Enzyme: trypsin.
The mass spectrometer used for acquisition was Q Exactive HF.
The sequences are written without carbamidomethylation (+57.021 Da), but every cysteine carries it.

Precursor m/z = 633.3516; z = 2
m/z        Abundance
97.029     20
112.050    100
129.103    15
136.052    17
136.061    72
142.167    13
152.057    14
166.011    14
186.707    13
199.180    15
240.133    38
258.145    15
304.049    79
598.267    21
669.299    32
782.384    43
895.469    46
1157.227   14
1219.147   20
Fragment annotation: b3-H2O 240.133, b3 258.145, y5 598.267, y6 669.299, y7 782.384, y8 895.469
Proposed sequence: GTVIIIANHGDR (prob. 90%)
Modifications: none | Formula: C54H92N18O17 | Calculated mass: 1264.6888 Da | Error: -0.1 ppm | Explained intensity: 33% | Backbone bonds with an ion: 5 of 11 | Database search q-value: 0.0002 | Order not shown by the fragments: G1-V3, N8-R12